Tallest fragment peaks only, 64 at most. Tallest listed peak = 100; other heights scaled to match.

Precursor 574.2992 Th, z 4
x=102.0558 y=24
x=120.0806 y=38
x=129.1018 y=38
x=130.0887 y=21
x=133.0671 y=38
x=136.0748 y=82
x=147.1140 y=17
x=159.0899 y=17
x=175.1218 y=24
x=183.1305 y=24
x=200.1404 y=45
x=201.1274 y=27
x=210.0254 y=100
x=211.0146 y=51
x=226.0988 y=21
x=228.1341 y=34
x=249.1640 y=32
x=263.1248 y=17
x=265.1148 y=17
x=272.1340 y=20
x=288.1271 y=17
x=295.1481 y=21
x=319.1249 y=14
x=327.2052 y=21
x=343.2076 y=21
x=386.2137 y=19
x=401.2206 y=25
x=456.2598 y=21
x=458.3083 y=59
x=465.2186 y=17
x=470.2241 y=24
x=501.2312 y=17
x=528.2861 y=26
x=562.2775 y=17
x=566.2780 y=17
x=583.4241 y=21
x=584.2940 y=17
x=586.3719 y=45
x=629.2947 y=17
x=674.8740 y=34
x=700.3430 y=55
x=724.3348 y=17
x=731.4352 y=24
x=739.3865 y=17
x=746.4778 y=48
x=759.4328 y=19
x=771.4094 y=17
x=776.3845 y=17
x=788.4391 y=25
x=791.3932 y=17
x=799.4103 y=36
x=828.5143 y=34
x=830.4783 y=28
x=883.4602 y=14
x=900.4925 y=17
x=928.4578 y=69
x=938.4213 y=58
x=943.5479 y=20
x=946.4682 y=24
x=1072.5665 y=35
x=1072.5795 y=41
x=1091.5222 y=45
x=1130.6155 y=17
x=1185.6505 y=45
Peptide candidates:
1. EGFIRDVEYIEDNKQGILR: 99%
Modifications: none | Elemental formula: C101H160N28O33 | Error: -1.1 ppm | Intensity explained: 39% | Bonds covered: 9 of 18 | Protein: Small ribosomal subunit protein uS8 (rpsH, Q6HPP4) | Location: 43-61 | Taxon: Bacillus thuringiensis | Order not fixed by the main ion series: E1-V7, N13-K14, G16-L18
Identified fragments: y1 +R = 175.1218, y4 +GIL = 458.3083, y5 +Q = 586.3719, y7 +NK = 828.5143, y8 +D = 943.5479, y9 +E = 1072.5795, y10 +I = 1185.6505, y11^2 +Y = 674.8740, y12^2 +E = 739.3865, b8 = 946.4682, y9-17^2 = 528.2861, b6-18 = 700.3430, b7-18 = 799.4103, b8-18 = 928.4578, b8-17^2 = 465.2186, b9-18 = 1091.5222, a1 = 102.0558, Imm-F = 120.0806, Imm-Y = 136.0748

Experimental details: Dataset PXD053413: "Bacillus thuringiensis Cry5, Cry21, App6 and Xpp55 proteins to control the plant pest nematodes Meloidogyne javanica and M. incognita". Species: Bacillus thuringiensis. The peptides come from proteins digested with trypsin. MS used: TripleTOF 6600.